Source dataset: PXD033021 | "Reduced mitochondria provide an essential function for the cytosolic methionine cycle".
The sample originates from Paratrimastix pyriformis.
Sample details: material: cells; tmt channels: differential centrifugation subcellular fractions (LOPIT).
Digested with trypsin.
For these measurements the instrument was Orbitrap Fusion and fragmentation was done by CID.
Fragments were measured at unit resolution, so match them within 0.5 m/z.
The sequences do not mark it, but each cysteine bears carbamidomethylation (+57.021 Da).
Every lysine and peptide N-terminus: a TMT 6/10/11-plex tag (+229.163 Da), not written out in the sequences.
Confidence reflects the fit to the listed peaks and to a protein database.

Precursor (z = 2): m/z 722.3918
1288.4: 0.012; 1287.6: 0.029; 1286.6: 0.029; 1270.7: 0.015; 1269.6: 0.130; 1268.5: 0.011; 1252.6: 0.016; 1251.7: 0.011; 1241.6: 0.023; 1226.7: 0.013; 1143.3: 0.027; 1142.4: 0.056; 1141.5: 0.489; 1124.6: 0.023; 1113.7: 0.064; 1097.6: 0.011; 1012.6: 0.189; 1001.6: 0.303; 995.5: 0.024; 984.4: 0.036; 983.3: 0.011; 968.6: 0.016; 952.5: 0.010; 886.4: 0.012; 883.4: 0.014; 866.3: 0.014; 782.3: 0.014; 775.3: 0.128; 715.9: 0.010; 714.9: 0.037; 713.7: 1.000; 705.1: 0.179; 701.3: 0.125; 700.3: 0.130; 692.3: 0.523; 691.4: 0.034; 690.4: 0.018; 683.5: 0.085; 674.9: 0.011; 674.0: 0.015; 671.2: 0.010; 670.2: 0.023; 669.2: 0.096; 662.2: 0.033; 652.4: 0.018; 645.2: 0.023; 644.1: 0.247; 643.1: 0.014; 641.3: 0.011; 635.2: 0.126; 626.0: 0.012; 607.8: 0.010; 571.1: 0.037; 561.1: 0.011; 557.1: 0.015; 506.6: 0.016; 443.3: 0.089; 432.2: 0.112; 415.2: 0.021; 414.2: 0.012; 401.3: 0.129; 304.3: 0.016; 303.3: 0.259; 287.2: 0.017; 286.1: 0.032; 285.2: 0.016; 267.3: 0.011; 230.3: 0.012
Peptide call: GRPELTEEQR, 99%
Precursor mass error: +0.7 ppm; Explained intensity: 61%; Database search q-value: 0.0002; Taxon: Paratrimastix pyriformis
Peak identities:
303.3 → y2
432.2 → y3
662.2 → y5
775.3 → y6
1001.6 → y8
443.3 → b2
669.2 → b4
1012.6 → b7
1141.5 → b8
1269.6 → b9
635.2 → b9^2
286.1 → y2-17
984.4 → y8-17
995.5 → b7-17
1124.6 → b8-17
1113.7 → a8
1241.6 → a9
713.7 → precursor-18^2
670.2 → b4+i
1142.4 → b8+i
1270.7 → b9+i